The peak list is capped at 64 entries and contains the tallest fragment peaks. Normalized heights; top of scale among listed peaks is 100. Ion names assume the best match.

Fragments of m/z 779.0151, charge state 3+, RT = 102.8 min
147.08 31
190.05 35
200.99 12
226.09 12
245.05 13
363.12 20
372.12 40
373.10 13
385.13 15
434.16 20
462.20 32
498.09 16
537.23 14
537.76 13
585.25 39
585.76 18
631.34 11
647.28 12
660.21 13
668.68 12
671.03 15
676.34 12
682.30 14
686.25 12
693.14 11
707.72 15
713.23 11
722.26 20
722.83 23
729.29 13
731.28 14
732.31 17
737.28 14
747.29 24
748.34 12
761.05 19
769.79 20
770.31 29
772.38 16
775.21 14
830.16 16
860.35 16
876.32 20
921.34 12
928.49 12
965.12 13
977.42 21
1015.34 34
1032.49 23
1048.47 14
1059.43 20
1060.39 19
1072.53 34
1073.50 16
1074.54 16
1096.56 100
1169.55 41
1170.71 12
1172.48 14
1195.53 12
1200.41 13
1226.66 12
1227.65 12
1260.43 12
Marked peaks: 147.08 is y1, 190.05 is b1, 372.12 is y3, 373.10 is y3 13C, 434.16 is b3, 585.25 is y10^2+, 647.28 is y5, 876.32 is y7, 1072.53 is y9, 1169.55 is y10, 1170.71 is y10 13C, 1226.66 is y11
Top candidate: [Acetyl]-M[Oxidation]DEQSQGM[Oxidation]QGPPVTQFQPQK
Confidence in the match: 99%
Alternative assignments: n/a
Modified residues: acetylation on the N-terminus, oxidation on M1 and oxidation on M8 | Explained intensity: 25% | Bond coverage: 9 of 19 | Order taken from the database: D2-E3, Q4-Q9, P12-V13, T14-Q15, F16-Q17, P18-Q19

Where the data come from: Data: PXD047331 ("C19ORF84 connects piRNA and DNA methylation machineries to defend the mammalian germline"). The analysed material came from Mus musculus. HA immunoprecipitation, on-bead/in-solution tryptic digestion, StageTip cleanup; 50 cm EASY-Spray C18, 190 min gradient on Ultimate 3000 coupled to Orbitrap Fusion Lumos, HCD with ion trap MS2. Proteolysis: trypsin. The instrument was Orbitrap Fusion Lumos, and the fragmentation method was HCD. Fragments were measured at unit resolution, so match them within 0.5 m/z.